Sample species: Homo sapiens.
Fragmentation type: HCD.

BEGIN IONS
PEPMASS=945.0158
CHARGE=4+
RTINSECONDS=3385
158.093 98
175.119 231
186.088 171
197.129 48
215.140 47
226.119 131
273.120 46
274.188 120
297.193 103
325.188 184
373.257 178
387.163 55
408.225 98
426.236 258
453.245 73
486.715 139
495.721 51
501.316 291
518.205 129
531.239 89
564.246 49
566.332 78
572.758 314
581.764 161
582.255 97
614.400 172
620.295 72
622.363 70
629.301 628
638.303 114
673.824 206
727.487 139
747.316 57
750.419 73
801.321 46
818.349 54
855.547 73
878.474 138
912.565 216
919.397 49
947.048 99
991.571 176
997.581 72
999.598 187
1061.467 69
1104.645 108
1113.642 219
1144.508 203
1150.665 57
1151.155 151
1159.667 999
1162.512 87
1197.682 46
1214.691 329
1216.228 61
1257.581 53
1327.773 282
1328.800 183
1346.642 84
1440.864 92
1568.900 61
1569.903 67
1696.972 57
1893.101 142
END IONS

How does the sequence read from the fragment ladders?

Charge 4+ and m/z 945.0158 put the neutral mass of the precursor at 3776.034 Da.

Beginning at water plus a proton (19.018), read the y ions from the C-terminus:
y1 175.119: +156.101 = R
y2 274.188: +99.069 = V
y3 373.257: +99.069 = V
y4 501.316: +128.059 = Q
y5 614.400: +113.084 = L/I
y6 727.487: +113.087 = L/I
y7 855.547: +128.060 = Q
y8 912.565: +57.018 = G
y9 999.598: +87.033 = S
y10 1113.642: +114.044 = N
y11 1214.691: +101.049 = T
y12 1327.773: +113.082 = L/I
y13 1440.864: +113.091 = L/I
y15 1696.972: +256.108 = maybe Q + Q
y17 1893.101: +196.129 = a gap (could be P + V, in either order)
From the end of the y ladder to the whole peptide (MH+): 1883.94 = a stretch of undetermined residues

The b ions, taken from the N-terminus, build up from a proton (1.007):
b2 186.088: +185.081 = a gap (could be A + N, or G + Q, in either order)
b3 273.120: +87.032 = S
b4 387.163: +114.043 = N
b5 518.205: +131.042 = M
b? 747.316: +229.111 = a gap (could be Q + T, in either order)
b? 818.349: +71.033 = A
b? 919.397: +101.048 = T
b? 1061.467: +142.070 = maybe A + A
b? 1162.512: +101.045 = T
b? 1346.642: +184.130 = a gap (could be A + L/I, in either order)

Given the precursor mass, the b ion at 1346.642 and the y ion at 1893.101 break bonds that are 538.31 apart: a stretch of undetermined residues

These singly charged ions give only part of the sequence: {185.081}SNM{229.111}AT{142.070}T{184.130}{538.31}{196.129}{256.108}LLTNSGQLLQVVR. L = Leu or Ile.

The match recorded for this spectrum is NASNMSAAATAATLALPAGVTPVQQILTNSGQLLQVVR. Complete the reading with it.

185.081: NA, 185.080 by calculation
229.111: SAA, 229.106 by calculation
142.070: AA, 142.074 by calculation
184.130: LA, 184.121 by calculation
538.31: LPAGVT, 538.311 by calculation
196.129: PV, 196.121 by calculation
256.108: QQ, 256.117 by calculation
The whole peptide comes to 3776.025 Da, against 3776.034 measured.

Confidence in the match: very high
Identified fragments:
158.093	a2
175.119	y1
186.088	b2
197.129	internal PV
215.140	internal TL
226.119	internal PAG
273.120	b3
274.188	y2
325.188	internal PVQ
373.257	y3
387.163	b4
426.236	internal TPVQ
453.245	internal PVQQ
501.316	y4
518.205	b5
566.332	internal PVQQI
614.400	y5
727.487	y6
747.316	b8
801.321	b9-NH3
818.349	b9
855.547	y7
912.565	y8
919.397	b10
947.048	y17++
997.581	y18++
999.598	y9
1061.467	b12
1113.642	y10
1144.508	b13-H2O
1150.665	y22-H2O++
1151.155	y22-NH3++
1159.667	y22++
1162.512	b13
1214.691	y11
1327.773	y12
1346.642	b15
1440.864	y13
1696.972	y15
1893.101	y17